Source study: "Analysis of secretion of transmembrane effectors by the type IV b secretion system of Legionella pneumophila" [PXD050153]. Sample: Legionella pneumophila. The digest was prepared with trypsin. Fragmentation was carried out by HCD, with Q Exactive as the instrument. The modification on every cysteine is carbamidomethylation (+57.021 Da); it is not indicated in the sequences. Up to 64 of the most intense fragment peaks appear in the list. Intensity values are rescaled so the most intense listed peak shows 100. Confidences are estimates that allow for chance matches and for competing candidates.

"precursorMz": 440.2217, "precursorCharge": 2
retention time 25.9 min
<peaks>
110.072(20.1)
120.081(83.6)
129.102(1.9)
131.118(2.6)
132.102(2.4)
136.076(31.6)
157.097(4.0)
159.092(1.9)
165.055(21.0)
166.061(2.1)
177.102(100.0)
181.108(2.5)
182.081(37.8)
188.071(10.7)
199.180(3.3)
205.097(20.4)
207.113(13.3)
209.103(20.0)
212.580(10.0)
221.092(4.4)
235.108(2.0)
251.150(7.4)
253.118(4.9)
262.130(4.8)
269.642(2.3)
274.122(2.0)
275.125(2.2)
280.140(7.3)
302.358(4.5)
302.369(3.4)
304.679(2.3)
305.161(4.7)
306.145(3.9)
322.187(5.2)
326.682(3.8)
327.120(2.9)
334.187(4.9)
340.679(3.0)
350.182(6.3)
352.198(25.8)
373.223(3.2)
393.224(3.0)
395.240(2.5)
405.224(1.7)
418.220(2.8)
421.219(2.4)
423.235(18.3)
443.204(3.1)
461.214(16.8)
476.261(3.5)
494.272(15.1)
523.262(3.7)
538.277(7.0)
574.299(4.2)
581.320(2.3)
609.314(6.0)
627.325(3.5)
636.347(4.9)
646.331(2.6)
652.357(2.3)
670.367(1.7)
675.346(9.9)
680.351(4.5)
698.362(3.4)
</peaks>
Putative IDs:
1. GFTIHAAY (0.98)
Share of listed intensity explained: 75%
Bonds covered: 5 of 7
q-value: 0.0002
Protein match: Enhanced entry protein EnhA (C3928_04245, A0A0C9NYS4)
Position in protein: 142-149
Species: Legionella pneumophila
Precursor neutral mass: 878.429 Da
Termini: one end was not made by the enzyme
Ion assignments: 182.081 = y1, 253.118 = y2, 461.214 = y4, 574.299 = y5, 675.346 = y6, 205.097 = b2, 306.145 = b3, 627.325 = b6, 698.362 = b7, 235.108 = y2-H2O, 443.204 = y4-H2O, 538.277 = b5-H2O, 269.642 = b5-H2O++, 609.314 = b6-H2O, 305.161 = b6-H2O++, 680.351 = b7-H2O, 340.679 = b7-H2O++, 177.102 = a2, 670.367 = a7, 181.108 = internal-HA-CO, 209.103 = internal-HA, 251.150 = internal-IH, 280.140 = internal-HAA, 322.187 = internal-IHA, 334.187 = internal-TIH-H2O, 352.198 = internal-TIH, 393.224 = internal-IHAA, 423.235 = internal-TIHA, 110.072 = immonium H, 120.081 = immonium F, 136.076 = immonium Y